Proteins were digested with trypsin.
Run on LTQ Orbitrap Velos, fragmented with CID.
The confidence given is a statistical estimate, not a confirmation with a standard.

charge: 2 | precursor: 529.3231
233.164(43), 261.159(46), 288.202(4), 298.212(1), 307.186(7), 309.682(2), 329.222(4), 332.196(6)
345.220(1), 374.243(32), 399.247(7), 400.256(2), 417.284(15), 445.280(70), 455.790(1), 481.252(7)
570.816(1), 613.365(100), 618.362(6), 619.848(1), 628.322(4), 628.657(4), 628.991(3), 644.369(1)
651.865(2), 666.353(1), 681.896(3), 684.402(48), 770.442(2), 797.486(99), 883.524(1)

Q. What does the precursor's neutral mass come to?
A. Multiplying (m/z − 1.00728) by 2 gives a neutral mass of 1056.632 Da.

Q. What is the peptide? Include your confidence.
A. FLLAPVEIR [0.99]

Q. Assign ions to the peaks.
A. y2 (288.202), y5 (613.365), y5^2+ (307.186), y6 (684.402), y7 (797.486), y7^2+ (399.247), y8^2+ (455.790), b2 (261.159), b3 (374.243), b4 (445.280), b7 (770.442), b8 (883.524), a2 (233.164), a4 (417.284), internal LLA (298.212)

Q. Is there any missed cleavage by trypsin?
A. No.

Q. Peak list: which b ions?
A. b2, b3, b4, b7 and b8.

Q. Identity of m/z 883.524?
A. mz=883.524; ion=b8; description=the first 8 residues (FLLAPVEI), charge 1+

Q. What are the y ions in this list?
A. y2, y5, y6, y7 and y8.